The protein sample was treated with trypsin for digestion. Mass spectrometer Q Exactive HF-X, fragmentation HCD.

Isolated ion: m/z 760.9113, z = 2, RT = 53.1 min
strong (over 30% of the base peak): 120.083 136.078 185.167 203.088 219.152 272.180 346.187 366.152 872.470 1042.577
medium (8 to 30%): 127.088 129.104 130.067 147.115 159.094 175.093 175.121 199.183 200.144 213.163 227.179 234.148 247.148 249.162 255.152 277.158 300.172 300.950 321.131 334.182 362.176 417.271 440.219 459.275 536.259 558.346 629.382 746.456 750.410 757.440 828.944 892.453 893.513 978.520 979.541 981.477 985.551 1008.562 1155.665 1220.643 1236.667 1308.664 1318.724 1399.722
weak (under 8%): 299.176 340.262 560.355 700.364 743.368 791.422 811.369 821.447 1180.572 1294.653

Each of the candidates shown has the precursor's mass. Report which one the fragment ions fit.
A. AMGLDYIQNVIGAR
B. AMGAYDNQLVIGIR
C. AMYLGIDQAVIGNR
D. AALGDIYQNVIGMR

C: AMYLGIDQAVIGNR. The matched b and y ions number 5 for A, 3 for B, 14 for C and 1 for D.

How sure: 0.99
Peak labels:
ion	m/z
y1+	175.121
y3+	346.187
y4+	459.275
y5+	558.346
y6+	629.382
y7+	757.440
y8+	872.470
y9+	985.551
y10+	1042.577
y11+	1155.665
y12+	1318.724
b2+	203.088
b3+	366.152
b5+	536.259
a2+	175.093
internal VI-CO	185.167
internal VI	213.163
internal YL-CO	249.162
internal YL	277.158
internal QAV	299.176
internal YLG	334.182
immonium Y	136.078